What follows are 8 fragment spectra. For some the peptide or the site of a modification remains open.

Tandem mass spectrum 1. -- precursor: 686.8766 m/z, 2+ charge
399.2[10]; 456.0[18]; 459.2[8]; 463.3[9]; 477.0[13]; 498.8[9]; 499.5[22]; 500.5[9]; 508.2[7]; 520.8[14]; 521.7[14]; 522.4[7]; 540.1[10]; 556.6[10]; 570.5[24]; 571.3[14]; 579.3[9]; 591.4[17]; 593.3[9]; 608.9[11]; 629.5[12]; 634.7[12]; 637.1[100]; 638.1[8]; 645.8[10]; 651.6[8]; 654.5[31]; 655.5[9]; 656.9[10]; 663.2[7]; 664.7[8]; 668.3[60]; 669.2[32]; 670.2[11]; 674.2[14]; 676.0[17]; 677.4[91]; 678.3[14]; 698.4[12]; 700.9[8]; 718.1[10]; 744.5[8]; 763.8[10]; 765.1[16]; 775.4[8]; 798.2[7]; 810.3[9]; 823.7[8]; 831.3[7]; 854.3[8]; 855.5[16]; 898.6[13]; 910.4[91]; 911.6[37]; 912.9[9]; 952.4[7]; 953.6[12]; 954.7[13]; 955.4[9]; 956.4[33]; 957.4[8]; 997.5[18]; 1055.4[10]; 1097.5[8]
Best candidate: unknown

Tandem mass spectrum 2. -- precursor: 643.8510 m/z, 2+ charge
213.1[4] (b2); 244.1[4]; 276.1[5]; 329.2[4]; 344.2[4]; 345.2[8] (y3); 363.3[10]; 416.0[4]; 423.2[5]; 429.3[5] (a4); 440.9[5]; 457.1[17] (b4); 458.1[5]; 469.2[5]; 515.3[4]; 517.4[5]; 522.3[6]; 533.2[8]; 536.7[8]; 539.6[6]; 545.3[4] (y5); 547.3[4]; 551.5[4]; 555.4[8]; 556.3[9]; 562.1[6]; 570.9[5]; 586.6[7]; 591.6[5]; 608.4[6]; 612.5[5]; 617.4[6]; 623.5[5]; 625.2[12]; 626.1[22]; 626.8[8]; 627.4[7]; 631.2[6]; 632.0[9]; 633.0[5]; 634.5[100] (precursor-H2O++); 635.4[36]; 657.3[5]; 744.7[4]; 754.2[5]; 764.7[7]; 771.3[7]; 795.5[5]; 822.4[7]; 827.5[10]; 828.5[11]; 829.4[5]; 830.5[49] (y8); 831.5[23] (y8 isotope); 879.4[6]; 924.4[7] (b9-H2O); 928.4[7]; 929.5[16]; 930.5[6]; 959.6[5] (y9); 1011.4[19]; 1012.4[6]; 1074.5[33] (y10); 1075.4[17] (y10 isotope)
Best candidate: IVDEPSTSIVAR
Reliability: 0.85

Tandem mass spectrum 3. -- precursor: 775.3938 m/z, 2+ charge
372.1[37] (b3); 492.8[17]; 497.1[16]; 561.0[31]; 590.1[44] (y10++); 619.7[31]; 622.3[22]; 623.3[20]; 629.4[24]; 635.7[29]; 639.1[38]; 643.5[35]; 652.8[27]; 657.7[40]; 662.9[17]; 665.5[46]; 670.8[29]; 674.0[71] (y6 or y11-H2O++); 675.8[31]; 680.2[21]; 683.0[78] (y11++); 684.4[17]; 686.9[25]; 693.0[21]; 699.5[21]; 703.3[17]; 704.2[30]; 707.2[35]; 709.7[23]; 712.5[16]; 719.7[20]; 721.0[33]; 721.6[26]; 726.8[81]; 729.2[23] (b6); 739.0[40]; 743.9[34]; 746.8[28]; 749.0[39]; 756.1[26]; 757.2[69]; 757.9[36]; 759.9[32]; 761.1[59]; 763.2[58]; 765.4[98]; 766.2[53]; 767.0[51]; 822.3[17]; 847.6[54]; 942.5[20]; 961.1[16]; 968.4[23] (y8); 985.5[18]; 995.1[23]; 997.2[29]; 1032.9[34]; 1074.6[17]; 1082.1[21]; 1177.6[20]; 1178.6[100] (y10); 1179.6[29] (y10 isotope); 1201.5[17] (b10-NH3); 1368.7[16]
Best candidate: ANWPIFFDNLQGK
Reliability: 0.60

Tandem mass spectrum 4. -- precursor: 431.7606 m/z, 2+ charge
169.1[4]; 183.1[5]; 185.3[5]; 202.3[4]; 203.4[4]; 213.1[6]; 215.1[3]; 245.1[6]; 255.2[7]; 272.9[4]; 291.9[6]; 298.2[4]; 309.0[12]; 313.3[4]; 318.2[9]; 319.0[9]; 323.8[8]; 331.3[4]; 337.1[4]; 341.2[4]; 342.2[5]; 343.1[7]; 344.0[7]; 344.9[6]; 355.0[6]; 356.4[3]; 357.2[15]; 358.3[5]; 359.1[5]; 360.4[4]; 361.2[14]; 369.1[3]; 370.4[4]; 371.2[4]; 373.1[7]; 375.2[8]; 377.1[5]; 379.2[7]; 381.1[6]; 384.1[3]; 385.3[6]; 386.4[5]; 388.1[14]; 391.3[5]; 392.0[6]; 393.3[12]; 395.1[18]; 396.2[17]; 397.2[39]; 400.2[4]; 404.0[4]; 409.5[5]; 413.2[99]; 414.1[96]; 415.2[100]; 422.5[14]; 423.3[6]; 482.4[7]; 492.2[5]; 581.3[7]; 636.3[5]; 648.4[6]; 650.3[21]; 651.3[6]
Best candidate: unidentified

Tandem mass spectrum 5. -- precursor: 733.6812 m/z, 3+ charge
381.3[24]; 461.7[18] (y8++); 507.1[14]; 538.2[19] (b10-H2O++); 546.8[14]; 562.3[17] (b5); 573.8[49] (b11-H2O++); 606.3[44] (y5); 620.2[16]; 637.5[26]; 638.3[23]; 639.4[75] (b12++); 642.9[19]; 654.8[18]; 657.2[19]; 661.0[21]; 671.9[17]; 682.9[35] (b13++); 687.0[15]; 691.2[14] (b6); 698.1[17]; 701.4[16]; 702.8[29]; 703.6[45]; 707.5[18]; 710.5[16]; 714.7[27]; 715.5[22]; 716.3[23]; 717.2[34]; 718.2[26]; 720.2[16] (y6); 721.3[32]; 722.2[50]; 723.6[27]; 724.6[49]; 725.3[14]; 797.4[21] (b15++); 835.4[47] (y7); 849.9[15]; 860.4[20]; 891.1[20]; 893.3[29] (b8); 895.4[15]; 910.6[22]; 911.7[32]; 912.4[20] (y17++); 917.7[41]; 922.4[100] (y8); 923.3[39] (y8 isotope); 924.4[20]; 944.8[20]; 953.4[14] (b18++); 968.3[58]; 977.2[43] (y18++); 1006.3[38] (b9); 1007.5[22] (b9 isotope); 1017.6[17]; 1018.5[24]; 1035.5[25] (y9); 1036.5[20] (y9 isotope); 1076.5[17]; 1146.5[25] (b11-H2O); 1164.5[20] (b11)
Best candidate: VFEGEEAMLSALSDNPQSFK
Reliability: 0.99

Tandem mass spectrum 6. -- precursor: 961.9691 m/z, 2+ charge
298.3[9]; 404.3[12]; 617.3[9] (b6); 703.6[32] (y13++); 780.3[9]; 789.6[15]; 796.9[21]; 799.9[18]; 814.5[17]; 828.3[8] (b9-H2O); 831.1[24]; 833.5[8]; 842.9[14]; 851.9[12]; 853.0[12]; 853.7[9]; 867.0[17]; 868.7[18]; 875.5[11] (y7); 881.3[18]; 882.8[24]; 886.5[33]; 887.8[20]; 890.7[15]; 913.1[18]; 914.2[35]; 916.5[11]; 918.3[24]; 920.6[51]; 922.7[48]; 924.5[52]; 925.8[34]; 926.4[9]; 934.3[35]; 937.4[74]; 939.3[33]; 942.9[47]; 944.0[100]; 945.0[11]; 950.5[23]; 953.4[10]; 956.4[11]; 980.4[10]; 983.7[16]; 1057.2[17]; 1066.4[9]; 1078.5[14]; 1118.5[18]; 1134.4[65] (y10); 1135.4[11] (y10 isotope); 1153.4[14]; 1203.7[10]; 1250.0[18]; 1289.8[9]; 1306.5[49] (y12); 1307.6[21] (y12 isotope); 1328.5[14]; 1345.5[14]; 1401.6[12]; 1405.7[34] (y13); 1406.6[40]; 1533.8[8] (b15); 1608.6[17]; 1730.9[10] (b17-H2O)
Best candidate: DSTTIVGDGTTQEEVSKR
Reliability: 0.90

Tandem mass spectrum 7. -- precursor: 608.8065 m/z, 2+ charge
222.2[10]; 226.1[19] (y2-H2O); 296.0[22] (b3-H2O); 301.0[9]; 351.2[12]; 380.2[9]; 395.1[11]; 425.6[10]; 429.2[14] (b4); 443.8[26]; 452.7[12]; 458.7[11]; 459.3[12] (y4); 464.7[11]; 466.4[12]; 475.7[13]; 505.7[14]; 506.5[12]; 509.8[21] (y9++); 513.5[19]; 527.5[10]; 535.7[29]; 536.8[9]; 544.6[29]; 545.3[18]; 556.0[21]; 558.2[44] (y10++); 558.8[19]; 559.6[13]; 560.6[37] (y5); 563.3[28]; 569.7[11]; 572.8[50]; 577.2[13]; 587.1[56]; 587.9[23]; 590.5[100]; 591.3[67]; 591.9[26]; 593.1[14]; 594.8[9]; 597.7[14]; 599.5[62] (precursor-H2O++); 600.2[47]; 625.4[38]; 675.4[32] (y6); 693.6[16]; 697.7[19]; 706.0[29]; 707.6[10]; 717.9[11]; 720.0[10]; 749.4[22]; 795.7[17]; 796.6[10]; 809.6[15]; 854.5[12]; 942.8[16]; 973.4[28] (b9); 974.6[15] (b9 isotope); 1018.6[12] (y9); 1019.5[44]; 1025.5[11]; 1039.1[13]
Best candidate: TPDDIDTSKPK
Reliability: 0.99

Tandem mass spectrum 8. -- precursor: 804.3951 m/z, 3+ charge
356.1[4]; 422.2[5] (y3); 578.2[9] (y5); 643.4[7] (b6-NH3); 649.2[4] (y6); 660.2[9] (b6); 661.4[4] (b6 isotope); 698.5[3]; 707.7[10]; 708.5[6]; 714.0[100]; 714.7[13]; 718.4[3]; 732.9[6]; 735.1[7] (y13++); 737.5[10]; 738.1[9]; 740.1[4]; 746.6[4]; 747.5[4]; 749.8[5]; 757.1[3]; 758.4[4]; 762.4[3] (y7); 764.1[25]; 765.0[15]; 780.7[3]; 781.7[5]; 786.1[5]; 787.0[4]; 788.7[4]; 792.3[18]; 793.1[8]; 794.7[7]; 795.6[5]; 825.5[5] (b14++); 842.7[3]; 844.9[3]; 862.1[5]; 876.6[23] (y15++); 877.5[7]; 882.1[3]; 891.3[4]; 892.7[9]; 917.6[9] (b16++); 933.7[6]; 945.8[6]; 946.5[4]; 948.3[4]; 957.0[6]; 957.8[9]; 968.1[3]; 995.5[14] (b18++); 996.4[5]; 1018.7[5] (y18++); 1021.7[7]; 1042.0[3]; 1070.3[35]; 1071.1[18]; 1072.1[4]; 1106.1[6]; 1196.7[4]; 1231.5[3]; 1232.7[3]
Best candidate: LYVGNLPWSC[Carbamidomethyl]NSEELAGVFQK
Reliability: 0.90

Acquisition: Taxonomy: Ceratopteris richardii. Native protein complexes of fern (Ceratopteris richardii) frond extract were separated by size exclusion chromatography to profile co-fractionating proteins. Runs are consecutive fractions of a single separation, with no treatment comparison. The digestion used trypsin. Acquired on Orbitrap Fusion. Expect fragment mass errors of up to 0.5 m/z.